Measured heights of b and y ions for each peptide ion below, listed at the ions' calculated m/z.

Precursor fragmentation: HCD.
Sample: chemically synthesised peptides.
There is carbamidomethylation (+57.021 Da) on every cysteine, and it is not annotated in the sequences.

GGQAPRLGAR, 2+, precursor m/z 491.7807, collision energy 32
115.050 Th / 17 <b2>
175.119 Th / 78 <y1>
243.109 Th / 100 <b3>
246.156 Th / 4 <y2>
303.178 Th / 15 <y3>
314.146 Th / 35 <b4>
335.211 Th / 24 <y6²⁺>
370.730 Th / 17 <y7²⁺>
416.262 Th / 20 <y4>
434.759 Th / 9 <y8²⁺>
463.270 Th / 6 <y9²⁺>
567.300 Th / 9 <b6>
669.415 Th / 11 <y6>
737.405 Th / 6 <b8>
808.442 Th / 54 <b9>

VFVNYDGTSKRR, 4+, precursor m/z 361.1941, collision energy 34
175.119 Th / 31 <y1>
230.161 Th / 2 <y3²⁺>
247.144 Th / 45 <b2>
273.677 Th / 6 <y4²⁺>
324.201 Th / 6 <y5²⁺>
346.213 Th / 7 <b3>
352.712 Th / 100 <y6²⁺>
410.225 Th / 32 <y7²⁺>
460.255 Th / 3 <b4>
491.757 Th / 6 <y8²⁺>
546.347 Th / 1 <y4>
548.778 Th / 10 <y9²⁺>
598.313 Th / 2 <y10²⁺>

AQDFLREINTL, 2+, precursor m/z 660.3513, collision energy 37
132.102 Th / 25 <y1>
200.103 Th / 68 <b2>
233.150 Th / 51 <y2>
315.130 Th / 50 <b3>
347.193 Th / 5 <y3>
462.198 Th / 6 <b4>
731.383 Th / 23 <b6>
745.420 Th / 30 <y6>
858.504 Th / 29 <y7>
860.426 Th / 62 <b7>
973.510 Th / 29 <b8>
1005.573 Th / 52 <y8>
1087.553 Th / 55 <b9>
1120.600 Th / 100 <y9>

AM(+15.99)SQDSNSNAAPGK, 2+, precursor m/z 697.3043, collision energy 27
147.113 Th / 3 <y1>
204.134 Th / 4 <y2>
219.080 Th / 22 <b2>
301.187 Th / 100 <y3>
306.112 Th / 6 <b3>
372.224 Th / 16 <y4>
434.170 Th / 3 <b4>
443.261 Th / 4 <y5>
549.197 Th / 4 <b5>
557.304 Th / 3 <y6>
588.268 Th / 5 <y12²⁺>
644.336 Th / 4 <y7>
661.786 Th / 3 <y13²⁺>
750.272 Th / 2 <b7>
758.379 Th / 5 <y8>
845.411 Th / 12 <y9>
951.347 Th / 2 <b9>
960.438 Th / 20 <y10>
1022.384 Th / 7 <b10>
1088.497 Th / 6 <y11>
1093.422 Th / 20 <b11>
1175.529 Th / 40 <y12>